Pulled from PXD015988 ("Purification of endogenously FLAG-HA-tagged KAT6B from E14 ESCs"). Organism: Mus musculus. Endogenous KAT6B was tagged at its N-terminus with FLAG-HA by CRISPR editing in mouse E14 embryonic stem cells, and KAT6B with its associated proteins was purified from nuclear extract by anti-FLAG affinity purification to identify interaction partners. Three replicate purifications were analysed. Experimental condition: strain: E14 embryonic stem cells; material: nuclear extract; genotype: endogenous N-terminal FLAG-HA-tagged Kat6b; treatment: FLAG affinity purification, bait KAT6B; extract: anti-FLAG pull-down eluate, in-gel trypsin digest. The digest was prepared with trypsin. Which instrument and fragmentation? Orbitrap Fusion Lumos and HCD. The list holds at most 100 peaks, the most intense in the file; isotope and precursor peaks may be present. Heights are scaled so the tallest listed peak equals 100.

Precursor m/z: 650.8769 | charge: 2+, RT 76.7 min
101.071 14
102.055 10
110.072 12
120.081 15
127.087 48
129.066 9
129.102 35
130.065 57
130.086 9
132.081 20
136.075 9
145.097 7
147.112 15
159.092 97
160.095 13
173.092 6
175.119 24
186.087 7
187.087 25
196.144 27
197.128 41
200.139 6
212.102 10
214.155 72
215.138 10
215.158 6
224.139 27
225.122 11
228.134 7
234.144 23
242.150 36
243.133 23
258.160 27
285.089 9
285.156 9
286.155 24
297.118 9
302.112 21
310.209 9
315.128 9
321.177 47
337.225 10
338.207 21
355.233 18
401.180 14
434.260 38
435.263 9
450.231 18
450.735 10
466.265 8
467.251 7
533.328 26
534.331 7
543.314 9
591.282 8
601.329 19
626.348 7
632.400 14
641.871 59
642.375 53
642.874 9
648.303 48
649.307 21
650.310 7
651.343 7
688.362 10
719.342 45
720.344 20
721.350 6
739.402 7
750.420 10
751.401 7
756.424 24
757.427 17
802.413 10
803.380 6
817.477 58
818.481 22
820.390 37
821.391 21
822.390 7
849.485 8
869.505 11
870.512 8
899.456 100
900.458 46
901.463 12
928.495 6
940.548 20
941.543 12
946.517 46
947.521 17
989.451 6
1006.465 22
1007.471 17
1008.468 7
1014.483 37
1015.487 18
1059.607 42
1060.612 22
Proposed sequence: QLLEGQVVLSSK, 99%
Formula: C57H101N15O19
Theoretical neutral mass: 1299.7398 Da
Explained intensity: 40%
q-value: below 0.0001
Protein match: Small subunit processome component 20 homolog (Utp20, Q5XG71)
Residues: 1595-1606
Protein's organism: Mus musculus
Neutral mass: 1299.739 Da
Residues whose order the peaks leave open: Q1-L2, G5-Q6
Annotation:
y1	147.11
y2	234.14
y3	321.18
y4	434.26
y5	533.33
y6	632.40
y8	817.48
y9	946.52
y10	1059.61
b2	242.15
b3	355.23
y1-H2O	129.10
y1-NH3	130.09
b2-H2O	224.14
b2-NH3	225.12
b3-H2O	337.23
b3-NH3	338.21
b4-H2O	466.27
b4-NH3	467.25
b7-H2O	750.42
b7-NH3	751.40
b8-H2O	849.49
a1	101.07
a2	214.16
p-H2O²⁺	641.87
GQV internal	285.16
EGQ-H2O internal	297.12
EGQ internal	315.13
imm. E	102.06
a2+i	215.16
y4+i	435.26
y5+i	534.33
p-H2O²⁺+i	642.38
p-H2O²⁺+2i	642.87
y8+i	818.48
y9+i	947.52
y10+i	1060.61